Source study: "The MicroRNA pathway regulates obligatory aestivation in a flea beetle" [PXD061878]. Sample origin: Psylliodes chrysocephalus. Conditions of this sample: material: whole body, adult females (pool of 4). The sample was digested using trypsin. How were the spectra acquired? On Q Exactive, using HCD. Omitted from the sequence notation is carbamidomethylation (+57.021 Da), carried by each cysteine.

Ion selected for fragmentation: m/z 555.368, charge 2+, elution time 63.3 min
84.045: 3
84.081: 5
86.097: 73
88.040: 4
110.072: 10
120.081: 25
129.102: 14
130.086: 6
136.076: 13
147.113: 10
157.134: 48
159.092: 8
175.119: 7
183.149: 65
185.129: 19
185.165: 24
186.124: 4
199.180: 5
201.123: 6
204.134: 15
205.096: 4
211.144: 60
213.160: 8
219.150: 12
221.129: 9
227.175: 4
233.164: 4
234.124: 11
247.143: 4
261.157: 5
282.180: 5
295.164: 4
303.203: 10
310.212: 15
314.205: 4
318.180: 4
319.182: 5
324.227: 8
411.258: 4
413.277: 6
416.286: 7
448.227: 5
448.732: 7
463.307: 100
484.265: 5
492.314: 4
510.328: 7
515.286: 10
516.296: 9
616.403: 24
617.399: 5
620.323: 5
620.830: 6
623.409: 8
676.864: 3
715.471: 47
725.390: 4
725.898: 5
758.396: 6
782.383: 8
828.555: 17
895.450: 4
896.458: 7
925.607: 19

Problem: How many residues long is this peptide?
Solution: 11 residues long.

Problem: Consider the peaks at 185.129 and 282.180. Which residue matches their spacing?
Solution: The residue matching the gap of 97.051 is proline (P), residue mass 97.053.

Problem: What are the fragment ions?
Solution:
147.113	y1
204.134	y2
303.203	y3
416.286	y4
616.403	y6
715.471	y7
828.555	y8
925.607	y9
463.307	y9^2
185.129	b2
282.180	b3
129.102	y1-H2O
130.086	y1-NH3
186.124	y2-H2O
157.134	a2
183.149	internal-LP-CO
185.165	internal-LV-CO
201.123	internal-VT
211.144	internal-LP
213.160	internal-LV
310.212	internal-PLV
314.205	internal-LVT
324.227	internal-LPL
411.258	internal-PLVT
413.277	internal-LVTV
510.328	internal-PLVTV
623.409	internal-PLVTVI
84.081	Imm-K-NH3
86.097	Imm-L/I

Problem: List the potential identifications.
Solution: ALPLVTVIVGK (confident)